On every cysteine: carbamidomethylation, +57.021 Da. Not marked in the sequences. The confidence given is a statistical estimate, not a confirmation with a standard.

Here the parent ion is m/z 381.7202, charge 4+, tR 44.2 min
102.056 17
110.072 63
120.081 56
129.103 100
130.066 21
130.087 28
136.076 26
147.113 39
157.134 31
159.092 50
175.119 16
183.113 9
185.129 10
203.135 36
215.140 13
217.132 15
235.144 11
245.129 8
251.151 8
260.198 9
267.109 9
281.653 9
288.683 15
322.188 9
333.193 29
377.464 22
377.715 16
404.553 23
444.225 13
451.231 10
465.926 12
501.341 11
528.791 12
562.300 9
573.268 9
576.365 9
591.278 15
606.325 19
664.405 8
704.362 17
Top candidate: KALHELKLEEWK
Probability: 99%
Chemical formula: C71H114N18O19
Calculated monoisotopic mass: 1522.8508 Da
Share of listed intensity explained: 72%
Protein match: Complex I assembly factor TIMMDC1, mitochondrial (TIMMDC1, Q9NPL8)
Measured neutral mass: 1522.852 Da
Fragment matches:
mz,ion
102.056,imm E
110.072,imm H
129.103,y1-H2O
130.087,y1-NH3
147.113,y1
157.134,int. AL-CO
159.092,imm W
183.113,b2-NH3
185.129,int. AL
217.132,b4-NH3++
251.151,int. LH
267.109,int. HE
281.653,b5-NH3++
322.188,int. ALH
333.193,y2
377.464,prec-NH3++++
377.715,prec-NH3++++ isotope
404.553,y9+++
444.225,y3-H2O
451.231,int. ALHE
465.926,y11+++
528.791,y8-H2O++
562.300,b5-NH3
573.268,y4-H2O
591.278,y4
606.325,y9++
704.362,y5

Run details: Species: Homo sapiens. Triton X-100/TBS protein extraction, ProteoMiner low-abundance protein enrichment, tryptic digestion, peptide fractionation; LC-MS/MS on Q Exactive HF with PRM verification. Sample conditions: material: bladder tissue; method: LC-MS/MS, Q Exactive HF. The digesting enzyme was trypsin. The method of fragmentation was HCD.